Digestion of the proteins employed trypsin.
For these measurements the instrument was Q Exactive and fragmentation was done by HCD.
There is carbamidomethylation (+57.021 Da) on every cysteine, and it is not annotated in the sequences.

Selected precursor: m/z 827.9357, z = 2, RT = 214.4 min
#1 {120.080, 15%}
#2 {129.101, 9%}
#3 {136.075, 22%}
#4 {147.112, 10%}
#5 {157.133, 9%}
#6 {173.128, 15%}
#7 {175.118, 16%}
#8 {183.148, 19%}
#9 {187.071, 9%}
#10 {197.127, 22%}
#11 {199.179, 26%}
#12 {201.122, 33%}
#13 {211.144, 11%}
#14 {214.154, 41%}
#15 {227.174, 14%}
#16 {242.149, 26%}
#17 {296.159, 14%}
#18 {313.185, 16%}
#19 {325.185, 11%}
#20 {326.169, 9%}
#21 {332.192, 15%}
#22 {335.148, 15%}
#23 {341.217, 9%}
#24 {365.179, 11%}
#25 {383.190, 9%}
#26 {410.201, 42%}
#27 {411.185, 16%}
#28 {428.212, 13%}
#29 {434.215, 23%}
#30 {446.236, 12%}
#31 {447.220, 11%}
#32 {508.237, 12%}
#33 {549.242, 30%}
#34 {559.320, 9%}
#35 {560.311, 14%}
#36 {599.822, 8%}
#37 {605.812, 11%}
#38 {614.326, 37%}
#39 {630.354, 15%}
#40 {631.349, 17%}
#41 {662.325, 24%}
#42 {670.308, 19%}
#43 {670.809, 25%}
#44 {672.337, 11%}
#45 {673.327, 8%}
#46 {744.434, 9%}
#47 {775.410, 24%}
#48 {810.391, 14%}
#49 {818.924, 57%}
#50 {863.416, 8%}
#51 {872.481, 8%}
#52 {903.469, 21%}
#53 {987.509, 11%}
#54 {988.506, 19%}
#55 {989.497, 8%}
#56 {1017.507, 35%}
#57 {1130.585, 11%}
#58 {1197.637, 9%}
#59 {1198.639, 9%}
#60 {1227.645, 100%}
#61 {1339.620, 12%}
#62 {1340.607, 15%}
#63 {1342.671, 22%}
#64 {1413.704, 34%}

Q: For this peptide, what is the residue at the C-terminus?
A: Arginine (R).

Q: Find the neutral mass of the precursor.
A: Using (m/z − 1.00728) × 2, the mass is 1653.857 Da.

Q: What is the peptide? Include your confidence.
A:
  QLADPLNQLLDVCR - 99%

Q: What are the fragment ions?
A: 175.118 -> y_1, 183.148 -> internal-PL-CO, 187.071 -> internal-AD, 199.179 -> internal-LL-CO, 211.144 -> internal-PL, 214.154 -> a_2, 227.174 -> internal-LL, 242.149 -> b_2, 296.159 -> b_3-NH3, 313.185 -> b_3, 325.185 -> internal-PLN, 326.169 -> internal-DPL, 335.148 -> y_2, 410.201 -> b_4-H2O, 411.185 -> b_4-NH3, 428.212 -> b_4, 434.215 -> y_3, 508.237 -> b_5-NH3, 549.242 -> y_4, 605.812 -> y_10-NH3++, 614.326 -> y_10++, 662.325 -> y_5, 775.410 -> y_6, 818.924 -> precursor-H2O++, 863.416 -> b_8-NH3, 903.469 -> y_7, 1017.507 -> y_8, 1130.585 -> y_9, 1227.645 -> y_10, 1342.671 -> y_11, 1413.704 -> y_12

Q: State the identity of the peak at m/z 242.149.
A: You are looking at b_2 at m/z 242.149, which corresponds to the first 2 residues (QL), charge 1+.

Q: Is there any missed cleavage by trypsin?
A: Zero.

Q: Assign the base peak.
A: What appears at m/z 1227.645 is y_10, namely the last 10 residues (PLNQLLDVCR), charge 1+.